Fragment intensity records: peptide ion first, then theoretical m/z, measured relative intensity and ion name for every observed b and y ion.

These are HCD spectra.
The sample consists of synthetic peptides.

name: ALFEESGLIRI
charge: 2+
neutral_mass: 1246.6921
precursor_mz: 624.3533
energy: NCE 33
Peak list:
(132.102,1%) = y1
(185.128,39%) = b2
(288.203,17%) = y2
(329.716,1%) = y6++
(332.197,13%) = b3
(401.287,14%) = y3
(458.759,1%) = y8++
(461.239,4%) = b4
(514.371,7%) = y4
(532.293,4%) = y9++
(571.393,31%) = y5
(590.282,1%) = b5
(658.425,76%) = y6
(677.314,1%) = b6
(734.336,1%) = b7
(787.467,100%) = y7
(916.510,83%) = y8
(1063.578,82%) = y9
(1176.662,1%) = y10

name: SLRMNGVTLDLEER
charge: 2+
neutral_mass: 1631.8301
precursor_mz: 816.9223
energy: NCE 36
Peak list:
(175.119,89%) = y1
(201.123,24%) = b2
(304.162,70%) = y2
(357.224,21%) = b3
(546.288,100%) = y4
(602.308,6%) = b5
(661.315,7%) = y5
(758.398,9%) = b7
(875.447,29%) = y7
(974.515,6%) = y8
(1031.537,21%) = y9
(1087.556,99%) = b10
(1145.580,17%) = y10
(1200.641,7%) = b11
(1276.620,19%) = y11
(1329.683,15%) = b12
(1458.726,6%) = b13

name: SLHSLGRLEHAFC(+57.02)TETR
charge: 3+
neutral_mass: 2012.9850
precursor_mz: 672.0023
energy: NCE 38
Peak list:
(175.119,100%) = y1
(201.123,20%) = b2
(276.167,54%) = y2
(338.182,28%) = b3
(506.257,7%) = y4
(666.288,19%) = y5
(738.854,18%) = y12++
(795.396,31%) = y13++
(813.356,36%) = y6
(838.912,85%) = y14++
(884.393,27%) = y7
(907.442,31%) = y15++
(1021.452,22%) = y8

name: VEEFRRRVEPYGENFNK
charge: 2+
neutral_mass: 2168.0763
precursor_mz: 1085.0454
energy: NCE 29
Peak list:
(522.267,12%) = y4
(661.330,15%) = b5
(817.432,9%) = b6
(824.416,33%) = b13++
(832.934,17%) = y13++
(881.437,18%) = b14++
(906.469,63%) = y14++
(954.971,8%) = b15++
(968.447,43%) = y8
(970.990,100%) = y15++
(1011.993,86%) = b16++
(1072.601,10%) = b8
(1097.490,14%) = y9
(1196.558,7%) = y10
(1201.644,27%) = b9
(1352.659,9%) = y11

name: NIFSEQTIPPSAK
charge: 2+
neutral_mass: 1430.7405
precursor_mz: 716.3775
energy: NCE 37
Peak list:
(147.113,3%) = y1
(218.150,3%) = y2
(228.134,17%) = b2
(305.182,3%) = y3
(375.203,5%) = b3
(402.235,14%) = y4
(462.235,1%) = b4
(499.287,100%) = y5
(591.277,1%) = b5
(612.372,4%) = y6
(713.419,3%) = y7
(841.478,2%) = y8
(970.520,1%) = y9
(1057.552,2%) = y10
(1204.621,2%) = y11

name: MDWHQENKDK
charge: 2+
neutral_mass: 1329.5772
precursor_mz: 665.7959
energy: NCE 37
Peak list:
(147.113,100%) = y1
(247.075,58%) = b2
(262.140,90%) = y2
(449.723,99%) = y7++
(504.278,36%) = y4
(761.379,64%) = y6
(898.438,61%) = y7

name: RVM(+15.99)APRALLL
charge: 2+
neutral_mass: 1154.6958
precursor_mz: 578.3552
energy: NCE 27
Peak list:
(132.102,14%) = y1
(245.186,29%) = y2
(364.205,26%) = b6++
(399.724,19%) = b7++
(456.266,28%) = b8++
(512.808,100%) = b9++
(999.602,21%) = y9

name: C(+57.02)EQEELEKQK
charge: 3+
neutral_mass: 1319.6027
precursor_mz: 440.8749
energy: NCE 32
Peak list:
(147.113,41%) = y1
(202.137,4%) = y3++
(266.658,5%) = y4++
(275.171,47%) = y2
(290.081,54%) = b2
(323.200,30%) = y5++
(387.721,13%) = y6++
(403.266,67%) = y3
(418.139,50%) = b3
(452.243,18%) = y7++
(516.272,19%) = y8++
(532.309,100%) = y4
(547.182,46%) = b4
(580.793,17%) = y9++
(587.756,4%) = b9++
(645.393,63%) = y5
(676.224,18%) = b5
(774.436,25%) = y6
(789.308,2%) = b6
(903.478,19%) = y7

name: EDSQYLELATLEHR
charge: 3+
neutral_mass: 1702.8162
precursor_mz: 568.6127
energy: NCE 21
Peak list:
(156.593,1%) = y2++
(175.119,1%) = y1
(221.114,1%) = y3++
(245.077,5%) = b2
(277.656,1%) = y4++
(312.178,2%) = y2
(328.180,4%) = y5++
(332.109,1%) = b3
(363.698,5%) = y6++
(420.240,10%) = y7++
(441.220,4%) = y3
(460.167,1%) = b4
(484.762,28%) = y8++
(541.304,65%) = y9++
(554.305,3%) = y4
(622.835,100%) = y10++
(655.352,7%) = y5
(686.865,11%) = y11++
(726.389,5%) = y6
(730.381,29%) = y12++
(736.315,1%) = b6
(787.894,5%) = y13++
(839.473,3%) = y7
(865.357,2%) = b7
(968.516,2%) = y8
(978.441,1%) = b8
(1049.479,1%) = b9
(1081.600,1%) = y9
(1244.663,1%) = y10

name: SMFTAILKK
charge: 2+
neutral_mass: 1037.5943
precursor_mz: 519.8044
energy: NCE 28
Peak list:
(147.113,10%) = y1
(219.080,37%) = b2
(275.208,9%) = y2
(337.234,1%) = y6++
(366.148,7%) = b3
(388.292,8%) = y3
(410.768,31%) = y7++
(467.196,3%) = b4
(476.288,11%) = y8++
(501.376,9%) = y4
(538.233,3%) = b5
(572.413,19%) = y5
(651.317,3%) = b6
(673.461,44%) = y6
(764.401,1%) = b7
(820.529,100%) = y7
(892.496,1%) = b8
(951.570,1%) = y8

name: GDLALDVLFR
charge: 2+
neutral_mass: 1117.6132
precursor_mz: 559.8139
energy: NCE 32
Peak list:
(173.056,4%) = b2
(175.119,15%) = y1
(286.140,68%) = b3
(322.187,19%) = y2
(357.177,37%) = b4
(435.271,26%) = y3
(470.261,5%) = b5
(534.340,70%) = y4
(649.367,100%) = y5
(762.451,92%) = y6
(833.488,64%) = y7
(946.572,8%) = y8

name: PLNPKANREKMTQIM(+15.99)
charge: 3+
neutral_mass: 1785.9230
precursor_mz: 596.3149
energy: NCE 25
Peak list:
(166.053,100%) = y1
(211.144,25%) = b2
(279.137,18%) = y2
(325.187,30%) = b3
(407.196,2%) = y3
(508.244,2%) = y4
(619.305,2%) = y10++
(683.352,4%) = y11++
(690.874,3%) = b12++
(731.879,49%) = y12++
(754.904,32%) = b13++
(788.900,52%) = y13++
(811.446,62%) = b14++
(845.442,13%) = y14++